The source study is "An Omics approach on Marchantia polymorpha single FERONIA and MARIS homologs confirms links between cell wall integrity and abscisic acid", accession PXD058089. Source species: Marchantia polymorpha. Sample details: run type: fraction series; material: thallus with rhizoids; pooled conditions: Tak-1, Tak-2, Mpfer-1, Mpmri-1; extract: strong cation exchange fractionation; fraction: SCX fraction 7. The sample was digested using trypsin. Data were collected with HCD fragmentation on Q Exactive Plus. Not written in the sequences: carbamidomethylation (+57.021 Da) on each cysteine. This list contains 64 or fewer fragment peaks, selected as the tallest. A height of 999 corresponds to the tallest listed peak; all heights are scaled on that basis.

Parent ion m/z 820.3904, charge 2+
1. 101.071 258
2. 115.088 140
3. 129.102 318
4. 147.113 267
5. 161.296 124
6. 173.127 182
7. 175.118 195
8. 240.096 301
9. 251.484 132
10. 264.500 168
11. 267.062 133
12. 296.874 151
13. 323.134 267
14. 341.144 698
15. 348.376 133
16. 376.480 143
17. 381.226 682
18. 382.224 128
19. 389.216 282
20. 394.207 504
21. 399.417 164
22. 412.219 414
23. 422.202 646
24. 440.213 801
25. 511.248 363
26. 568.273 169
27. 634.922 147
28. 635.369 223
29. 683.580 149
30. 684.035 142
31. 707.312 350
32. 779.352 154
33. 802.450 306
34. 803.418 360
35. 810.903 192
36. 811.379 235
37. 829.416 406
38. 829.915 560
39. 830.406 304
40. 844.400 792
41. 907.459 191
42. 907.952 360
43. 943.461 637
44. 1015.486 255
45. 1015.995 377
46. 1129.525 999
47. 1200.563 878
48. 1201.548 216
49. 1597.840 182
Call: [-17.0265]-QQTVAGEVGSSTMPHK
ID confidence: 99%
Other possibilities: none close
PTMs: cyclisation to pyroglutamate on the N-terminus
Chemical formula: C68H110N20O25S
Calculated mass: 1638.7672 Da
Precursor error: -0.6 ppm
Share of listed intensity explained: 55%
Cleavages seen: 9 of 15
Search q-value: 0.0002
From protein: Adenylosuccinate lyase (AXG93_2752s1670, A0A176VV32)
Residues whose order the peaks leave open: Q1-Q2, G9-M13, P14-H15
Ions assigned: 101.071: immonium Q; 129.102: y1-H2O; 147.113: y1; 240.096: b2; 323.134: b3-H2O; 341.144: b3; 381.226: y3; 412.219: a4; 422.202: b4-H2O; 440.213: b4; 511.248: b5; 568.273: b6; 779.352: b8-NH3; 811.379: prec-H2O++; 844.400: y8; 943.461: y9; 1129.525: y11; 1200.563: y12